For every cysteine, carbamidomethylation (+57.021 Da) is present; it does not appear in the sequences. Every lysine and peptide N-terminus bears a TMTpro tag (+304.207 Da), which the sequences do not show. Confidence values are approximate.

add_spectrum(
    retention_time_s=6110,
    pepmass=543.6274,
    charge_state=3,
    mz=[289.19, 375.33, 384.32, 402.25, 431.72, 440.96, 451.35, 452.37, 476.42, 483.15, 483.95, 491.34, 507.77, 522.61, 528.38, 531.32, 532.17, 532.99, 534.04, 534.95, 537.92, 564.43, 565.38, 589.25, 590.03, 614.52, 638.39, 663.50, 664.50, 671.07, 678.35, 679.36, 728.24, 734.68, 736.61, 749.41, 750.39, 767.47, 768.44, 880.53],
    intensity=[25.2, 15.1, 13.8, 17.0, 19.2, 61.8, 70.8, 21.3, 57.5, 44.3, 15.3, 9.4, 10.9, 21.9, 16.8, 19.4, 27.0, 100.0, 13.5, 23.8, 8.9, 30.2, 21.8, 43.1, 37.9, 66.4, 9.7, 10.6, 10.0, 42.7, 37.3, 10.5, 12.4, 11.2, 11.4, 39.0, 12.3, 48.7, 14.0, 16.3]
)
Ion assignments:
y2: 289.19
y3: 402.25
y4: 531.32
y5: 678.35
y6: 749.41
y6^2: 375.33
y7^2: 431.72
b2: 491.34
b3: 638.39
b4: 767.47
b5: 880.53
b5^2: 440.96
b6^2: 476.42
b8^2: 614.52
b9^2: 671.07
b10^2: 728.24
y3-H2O or b4^2: 384.32
p-H2O^3: 537.92
y5+i: 679.36
y6+i: 750.39
b4+i: 768.44
Peptide matches:
1) SVFEIAM(ox)ELNR: firm, 99%
PTMs: oxidation on M7
Formula: C65[13C]7H118N16[15N]2O22S
Calculated mass: 1627.8564 Da
Bond coverage: 9 of 10
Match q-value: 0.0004
Protein: Dihydrolipoamide acetyltransferase component of pyruvate dehydrogenase complex (Dbt, F7EMY8)
Observed mass: 1627.860 Da
Order not shown by the fragments: S1-V2

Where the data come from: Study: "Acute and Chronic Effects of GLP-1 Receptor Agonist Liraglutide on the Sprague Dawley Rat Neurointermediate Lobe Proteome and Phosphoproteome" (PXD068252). The sample under study is from Rattus norvegicus. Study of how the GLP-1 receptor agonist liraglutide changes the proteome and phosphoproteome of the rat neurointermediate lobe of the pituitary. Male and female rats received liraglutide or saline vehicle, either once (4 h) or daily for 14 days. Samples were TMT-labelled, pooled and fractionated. Trypsin digestion, TMTpro 16-plex labelling, high pH reversed-phase fractionation (20 fractions), optional TiO2/FeNTA phosphopeptide enrichment, nano-LC-MS/MS on Orbitrap Fusion Lumos. Experimental condition: material: neurointermediate lobe of pituitary; strain: Sprague Dawley; fraction: 10. Digestion protease: trypsin. The measurements used Orbitrap Fusion Lumos as the mass spectrometer and CID for fragmentation. Expect fragment mass errors of up to 0.5 m/z.